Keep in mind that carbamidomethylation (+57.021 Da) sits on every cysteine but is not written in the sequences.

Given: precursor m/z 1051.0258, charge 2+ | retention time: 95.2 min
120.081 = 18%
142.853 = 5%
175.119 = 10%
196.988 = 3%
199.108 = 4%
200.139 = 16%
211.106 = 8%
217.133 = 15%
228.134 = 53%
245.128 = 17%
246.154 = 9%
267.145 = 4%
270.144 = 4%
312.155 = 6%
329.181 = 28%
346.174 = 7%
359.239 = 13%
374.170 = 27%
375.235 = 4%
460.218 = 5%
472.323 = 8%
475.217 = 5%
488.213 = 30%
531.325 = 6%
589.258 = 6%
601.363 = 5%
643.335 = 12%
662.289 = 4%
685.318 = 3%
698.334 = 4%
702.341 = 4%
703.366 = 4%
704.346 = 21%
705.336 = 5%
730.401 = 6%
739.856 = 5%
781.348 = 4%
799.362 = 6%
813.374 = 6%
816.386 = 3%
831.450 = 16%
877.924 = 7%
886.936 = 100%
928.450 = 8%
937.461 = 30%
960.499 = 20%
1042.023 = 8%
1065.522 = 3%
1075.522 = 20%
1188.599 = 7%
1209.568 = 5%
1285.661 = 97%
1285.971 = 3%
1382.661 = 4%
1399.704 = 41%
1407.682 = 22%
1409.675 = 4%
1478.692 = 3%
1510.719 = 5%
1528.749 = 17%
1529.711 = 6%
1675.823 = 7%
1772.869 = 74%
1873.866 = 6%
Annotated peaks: {"y1 +R": 175.119, "y2 +A": 246.154, "y3 +L": 359.239, "y4 +I": 472.323, "y5 +E": 601.363, "y6 +E": 730.401, "y7 +T": 831.450, "y8 +E": 960.499, "y9 +D": 1075.522, "y10 +L": 1188.599, "y11 +P": 1285.661, "y11++": 643.335, "y12 +N": 1399.704, "y13 +E": 1528.749, "y14 +F": 1675.823, "y15 +P": 1772.869, "y15++": 886.936, "y16++ +T": 937.461, "b2 +NL": 228.134, "b3 +T": 329.181, "b6 +PFE": 702.341, "b7 +N": 816.386, "y12-NH3": 1382.661, "y13-H2O": 1510.719, "y15-H2O++": 877.924, "y16-H2O++": 928.450, "b2-NH3": 211.106, "b3-NH3": 312.155, "b6-NH3": 685.318, "b7-NH3": 799.362, "a2": 200.139, "parent-H2O++": 1042.023, "int TP": 199.108, "int PF-CO": 217.133, "int PF": 245.128, "int TPF": 346.174, "int PFE": 374.170, "int TPFE": 475.217, "int PFEN": 488.213, "imm F": 120.081}
Sequence: NLTPFENPLDETEEILAR - 99%
Mods: none
Chemical formula: C92H145N23O33
Theoretical neutral mass: 2100.0375 Da
Error: -0.2 ppm
Intensity explained: 84%
Protein match: Uncharacterized protein (AXG93_4888s1070, A0A176VH96)
Residues: 36-53
Protein's organism: Marchantia polymorpha
Order taken from the database: N1-L2

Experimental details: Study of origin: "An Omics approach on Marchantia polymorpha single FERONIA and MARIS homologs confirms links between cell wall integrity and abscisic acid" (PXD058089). Species sampled: Marchantia polymorpha. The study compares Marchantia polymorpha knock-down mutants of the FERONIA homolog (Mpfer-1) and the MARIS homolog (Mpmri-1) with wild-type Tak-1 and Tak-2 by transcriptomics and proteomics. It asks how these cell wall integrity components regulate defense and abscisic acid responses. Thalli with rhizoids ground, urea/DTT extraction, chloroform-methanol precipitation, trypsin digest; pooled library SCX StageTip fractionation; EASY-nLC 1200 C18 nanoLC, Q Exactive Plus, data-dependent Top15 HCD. Digestion of the proteins employed trypsin. Fragmentation was carried out by HCD, with Q Exactive Plus as the instrument.